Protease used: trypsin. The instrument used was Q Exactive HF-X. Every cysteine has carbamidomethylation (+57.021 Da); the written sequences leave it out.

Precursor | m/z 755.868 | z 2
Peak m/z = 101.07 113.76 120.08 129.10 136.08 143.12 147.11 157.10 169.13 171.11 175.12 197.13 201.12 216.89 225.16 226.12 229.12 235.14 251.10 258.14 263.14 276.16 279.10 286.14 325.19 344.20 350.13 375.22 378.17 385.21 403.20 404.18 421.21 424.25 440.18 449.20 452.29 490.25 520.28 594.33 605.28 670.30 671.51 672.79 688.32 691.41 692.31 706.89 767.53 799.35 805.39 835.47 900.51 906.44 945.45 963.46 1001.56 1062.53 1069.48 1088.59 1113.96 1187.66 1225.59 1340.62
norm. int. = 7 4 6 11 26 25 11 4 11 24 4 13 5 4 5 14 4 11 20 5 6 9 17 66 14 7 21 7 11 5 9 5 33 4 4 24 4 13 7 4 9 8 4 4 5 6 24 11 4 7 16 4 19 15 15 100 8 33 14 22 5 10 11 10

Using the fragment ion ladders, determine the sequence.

Precursor: m/z 755.868; charge: 2+; neutral mass: 1509.721 Da.

The y ions, taken from the C-terminus, build up from water plus a proton (19.018):
y1 147.11: +128.09 = K
y2 276.16: +129.05 = E
y3 375.22: +99.06 = V
y4 490.25: +115.03 = D
y5 605.28: +115.03 = D
y6 692.31: +87.03 = S
y7 805.39: +113.08 = L/I
y8 906.44: +101.05 = T
y9 963.46: +57.02 = G
y10 1062.53: +99.07 = V
y11 1225.59: +163.06 = Y
y12 1340.62: +115.03 = D
Last y ion to MH+: 170.11 = a mass that would fit A + V, or G + L/I

With a proton (1.007) as the starting point, the b ladder from the N-terminus reads:
b2 171.11: +170.10 = a mass that would fit A + V, or G + L/I
b3 286.14: +115.03 = D
b4 449.20: +163.06 = Y

Combined: <170.10>DYVGTLSDDVEK. These steps give only the mass of each gap. Any L could be I.

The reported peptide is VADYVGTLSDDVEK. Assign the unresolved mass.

VA weighs 170.106, for the gap of 170.10.
The whole peptide comes to 1509.720 Da, against 1509.721 measured.

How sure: 0.99
Peak identities: {"147.11": "y1", "276.16": "y2", "375.22": "y3", "490.25": "y4", "605.28": "y5", "692.31": "y6", "805.39": "y7", "403.20": "y7(2+)", "906.44": "y8", "963.46": "y9", "1062.53": "y10", "1225.59": "y11", "1340.62": "y12", "171.11": "b2", "286.14": "b3", "449.20": "b4", "129.10": "y1-H2O", "945.45": "y9-H2O", "688.32": "b7-H2O", "143.12": "a2", "258.14": "a3", "421.21": "a4", "157.10": "internal VG", "201.12": "internal LS", "229.12": "internal VE", "235.14": "internal YV-CO", "251.10": "internal DY-CO", "263.14": "internal YV", "279.10": "internal DY", "350.13": "internal ADY", "378.17": "internal DYV", "136.08": "imm. Y"}